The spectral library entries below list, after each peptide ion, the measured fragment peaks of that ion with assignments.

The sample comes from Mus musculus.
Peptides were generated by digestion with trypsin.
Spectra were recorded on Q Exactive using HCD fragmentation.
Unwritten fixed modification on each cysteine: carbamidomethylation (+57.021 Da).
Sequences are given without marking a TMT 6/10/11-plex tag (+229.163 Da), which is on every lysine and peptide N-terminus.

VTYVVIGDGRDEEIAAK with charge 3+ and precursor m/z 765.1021
101.07	41
102.06	96 = imm E
110.07	375
112.09	37 = imm R-NH3
120.08	41
136.08	107 = imm Y
173.09	21
173.15	21
175.12	82
175.16	45
181.06	36
183.11	20
186.15	56
188.16	84
197.10	19
199.07	43
201.12	20
216.10	37
217.08	20
230.17	999 = whole tag
237.12	36
265.12	20
301.24	168 = a1
313.24	36
315.26	22
329.24	151 = b1
331.22	19
343.21	79
343.26	39
364.19	20 = TYV internal
369.21	34
376.28	458 = y1
430.29	111 = b2
447.31	164 = y2
471.31	39
472.80	53
473.29	76
489.36	35
490.32	246
518.35	90 = y3
530.31	21
544.28	97
560.40	43
565.35	39 = a3
576.09	74
576.34	46
589.39	89
593.35	102 = b3
608.31	95
609.34	218 = y9^2
609.84	255 = y9^2 isotope
631.43	59 = y4
632.31	21
676.84	21
692.42	162 = b4
703.39	20
732.93	39
791.49	100 = b5
904.57	38 = b6
1061.55	21
1062.55	45
1068.58	54
1070.08	56
1076.62	48 = b8
Match confidence: 0.99

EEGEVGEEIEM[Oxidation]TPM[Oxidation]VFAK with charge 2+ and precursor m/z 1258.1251
105.56	43
124.24	44
170.20	43
181.44	50
188.16	64
220.48	40
228.60	41
230.17	999 = whole tag
248.18	56
301.24	44
331.22	179 = a1
359.21	381 = b1
376.28	585 = y1
394.35	48
447.31	511 = y2
453.54	44
460.26	163 = a2
488.26	451 = b2
545.28	265 = b3
594.38	524 = y3
646.32	220 = a4
674.32	714 = b4
693.45	213 = y4
745.39	69 = a5
773.39	200 = b5
830.41	82 = b6
873.54	604 = y6-CH4SO
931.46	50 = a7
937.54	88 = y6
959.45	264 = b7
974.58	57 = y7-CH4SO
993.98	61
1088.49	248 = b8
1185.62	61 = y8
1194.12	169
1201.58	96 = b9
1330.62	230 = b10
1615.85	71
1792.76	54
1970.33	67
2268.55	58
Match confidence: 0.99

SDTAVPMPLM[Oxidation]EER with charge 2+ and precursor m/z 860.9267
112.09	52 = imm R-NH3
116.07	65
120.08	40
157.11	42 = y1-H2O
158.09	88 = y1-NH3
173.15	41
175.12	494 = y1
176.16	58
183.15	73 = PL-CO internal
188.16	95
211.14	83 = PL internal
213.09	44
229.10	64 = PM internal
230.17	423 = whole tag
272.17	84
287.13	67 = y2-NH3
289.21	108 = a1
294.18	156
304.16	448 = y2
317.20	170 = b1
335.21	40
360.24	84
400.72	65
414.22	50 = b2-H2O
432.23	853 = b2
433.20	46 = y3
489.25	52
505.28	76 = a3
515.27	51 = b3-H2O
516.24	51 = y4-CH4SO
532.29	44
533.28	343 = b3
552.27	40
560.29	80
576.32	233 = a4
586.31	68 = b4-H2O
604.31	999 = b4
666.35	52
675.39	308 = a5
685.37	50 = b5-H2O
702.38	43
703.38	904 = b5
709.35	66
726.38	131 = y6-CH4SO
785.91	123
793.89	54
800.43	108 = b6
820.42	50
828.93	955 = parent-CH4SO^2
931.47	234 = b7
937.44	69
954.47	583 = y8-CH4SO
1018.47	44 = y8
1053.54	91 = y9-CH4SO
1124.58	90 = y10-CH4SO
1225.63	245 = y11-CH4SO
1340.65	44 = y12-CH4SO
1341.65	57 = y12-CH4SO isotope
1427.68	47
1482.70	46
1484.71	41
1499.72	114
1500.72	148
1501.73	159
Match confidence: 0.95

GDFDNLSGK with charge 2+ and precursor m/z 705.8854
100.10	19
101.07	19
102.06	21
110.07	255
112.09	20
120.08	98 = imm F
136.08	62
158.09	62
158.12	23
173.15	67
175.12	161
175.16	46
176.16	84
186.15	63
188.16	117
224.14	23
229.17	25
230.17	999 = whole tag
259.20	41 = a1
263.10	59 = DF internal
287.19	114 = b1
288.20	84
304.22	25
305.20	45
330.23	72
359.24	19
376.28	343 = y1
386.26	26
401.22	18
402.22	611 = b2
433.30	238 = y2
463.31	47
464.82	43
474.27	18
487.31	18
497.26	18
520.33	313 = y3
521.30	30 = a3
549.29	100 = b3
566.31	24
592.33	21
633.41	100 = y4
664.31	633 = b4
673.37	61
696.88	49 = parent-H2O^2
697.37	54 = parent-NH3^2
730.43	23 = y5-NH3
747.46	279 = y5
778.36	192 = b5
856.91	21
862.48	47 = y6
863.44	96 = a6
891.44	132 = b6
960.46	24 = b7-H2O
978.47	62 = b7
1009.55	115 = y7
1036.49	19
1053.50	22
1181.60	26
1235.61	49
1236.62	54
1252.64	75
1253.63	190
1254.64	216
Match confidence: 0.99